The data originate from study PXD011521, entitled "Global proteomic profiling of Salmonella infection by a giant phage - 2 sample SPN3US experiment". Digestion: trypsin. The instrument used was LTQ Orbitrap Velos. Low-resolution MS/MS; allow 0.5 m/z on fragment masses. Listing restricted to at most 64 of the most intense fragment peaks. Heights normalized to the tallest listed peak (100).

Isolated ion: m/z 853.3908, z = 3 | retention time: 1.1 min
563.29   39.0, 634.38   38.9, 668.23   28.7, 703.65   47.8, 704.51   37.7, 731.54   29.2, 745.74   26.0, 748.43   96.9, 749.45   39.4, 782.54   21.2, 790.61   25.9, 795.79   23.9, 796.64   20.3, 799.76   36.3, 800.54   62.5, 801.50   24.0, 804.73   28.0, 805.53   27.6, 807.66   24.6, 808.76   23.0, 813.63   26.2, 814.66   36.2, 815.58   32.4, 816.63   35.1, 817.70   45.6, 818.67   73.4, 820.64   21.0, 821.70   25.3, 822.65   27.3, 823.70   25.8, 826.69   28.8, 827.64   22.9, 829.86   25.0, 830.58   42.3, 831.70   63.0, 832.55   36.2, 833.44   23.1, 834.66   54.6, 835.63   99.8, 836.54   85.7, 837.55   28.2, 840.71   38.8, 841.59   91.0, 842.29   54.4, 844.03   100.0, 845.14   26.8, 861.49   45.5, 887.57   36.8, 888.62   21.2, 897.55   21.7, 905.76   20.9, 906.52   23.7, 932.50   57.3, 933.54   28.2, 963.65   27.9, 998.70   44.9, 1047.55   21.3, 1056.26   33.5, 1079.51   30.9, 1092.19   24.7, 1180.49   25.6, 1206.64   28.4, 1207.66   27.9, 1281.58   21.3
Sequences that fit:
- VHYDTTLN[Deamidated]GGFATTM[Oxidation]ALNADATEK: 0.80
Measured neutral mass: 2557.151 Da
Marked peaks:
563.29	y5
634.38	y6
731.54	b14-18(2+)
748.43	y7
749.45	y7 isotope
807.66	y16(2+)
830.58	b7
861.49	y8
932.50	y9
933.54	y9 isotope
998.70	b19(2+)
1056.26	b20(2+)
1079.51	y10
1180.49	y11
1206.64	b11 or b23(2+)
1281.58	y12